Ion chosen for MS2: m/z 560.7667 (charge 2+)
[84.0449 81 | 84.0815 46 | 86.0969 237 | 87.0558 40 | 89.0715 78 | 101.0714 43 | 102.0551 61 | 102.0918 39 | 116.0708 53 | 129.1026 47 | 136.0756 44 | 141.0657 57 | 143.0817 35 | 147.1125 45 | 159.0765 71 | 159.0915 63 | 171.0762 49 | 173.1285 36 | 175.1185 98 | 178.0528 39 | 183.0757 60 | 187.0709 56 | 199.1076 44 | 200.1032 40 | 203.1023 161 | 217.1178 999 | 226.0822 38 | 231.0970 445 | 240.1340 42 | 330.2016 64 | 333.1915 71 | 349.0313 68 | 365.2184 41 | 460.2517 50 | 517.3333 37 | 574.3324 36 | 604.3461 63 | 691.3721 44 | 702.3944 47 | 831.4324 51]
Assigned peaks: 147.11 [y1 +K]; 365.22 [y3 +FA]; 604.35 [y6 +PAA]; 691.37 [y7 +S]; 187.07 [b2 +GE]; 129.10 [y1-H2O]; 159.08 [a2]; 84.04 [imm E-H2O]; 84.08 [imm K-NH3]; 87.06 [imm N]; 102.06 [imm E]
Possible identities:
- GENESPAAFAK, probability 0.90
Formula: C48H73N13O18; Monoisotopic mass: 1119.5197 Da; Mass error: -0.7 ppm; Intensity explained: 16%; Bonds covered: 5 of 10; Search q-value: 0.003; Precursor neutral mass: 1119.519 Da; Order not fixed by the main ion series: G1-E2, N3-E4, P6-A8, F9-A10

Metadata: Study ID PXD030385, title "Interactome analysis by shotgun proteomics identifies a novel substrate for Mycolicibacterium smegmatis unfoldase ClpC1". Organism: Mycolicibacterium smegmatis MC2 155. Sample details: strain: MC2155; treatment: anti-FLAG co-immunoprecipitation. Digest: trypsin. Note that the instrument was Q Exactive.